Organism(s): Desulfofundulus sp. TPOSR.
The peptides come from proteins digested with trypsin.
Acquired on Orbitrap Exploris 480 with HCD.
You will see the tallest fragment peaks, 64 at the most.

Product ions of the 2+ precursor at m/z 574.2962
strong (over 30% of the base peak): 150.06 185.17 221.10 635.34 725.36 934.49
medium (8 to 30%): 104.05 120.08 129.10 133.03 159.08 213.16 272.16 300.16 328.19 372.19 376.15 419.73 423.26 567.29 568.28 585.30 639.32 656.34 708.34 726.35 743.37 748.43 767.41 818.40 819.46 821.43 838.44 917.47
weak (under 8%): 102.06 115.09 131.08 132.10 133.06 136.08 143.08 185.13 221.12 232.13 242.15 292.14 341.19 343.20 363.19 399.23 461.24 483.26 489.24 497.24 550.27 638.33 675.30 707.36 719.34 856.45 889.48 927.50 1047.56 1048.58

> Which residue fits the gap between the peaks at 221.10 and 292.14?
gap=71.04; residue=alanine (A); residue mass=71.04

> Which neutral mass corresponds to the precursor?
First m/z − 1.00728, then × 2: 1146.578 Da.

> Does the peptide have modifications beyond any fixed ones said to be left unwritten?
Nope.

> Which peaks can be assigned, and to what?
150.06 -> y1 +M, 221.10 -> y2 +A, 292.14 -> y3 +A, 159.08 -> b2 +SA, 272.16 -> b3 +L, 585.30 -> b6 +QNA, 656.34 -> b7 +A, 743.37 -> b8 +S, 856.45 -> b9 +I, 927.50 -> b10 +A, 497.24 -> b5-NH3, 567.29 -> b6-H2O, 568.28 -> b6-NH3, 638.33 -> b7-H2O, 639.32 -> b7-NH3, 725.36 -> b8-H2O, 726.35 -> b8-NH3, 838.44 -> b9-H2O, 131.08 -> a2, 115.09 -> int AA-CO, 143.08 -> int AA, 185.13 -> int AL, 242.15 -> int LQ, 343.20 -> int AASI, 104.05 -> M immonium

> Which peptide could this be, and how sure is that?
{"SALQNAASIAAM": 0.99}

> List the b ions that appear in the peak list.
b2, b3, b6, b7, b8, b9 and b10.

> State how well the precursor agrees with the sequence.
A theoretical m/z of 574.2924 puts the error at +6.6 ppm.

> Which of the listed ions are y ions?
y1, y2 and y3.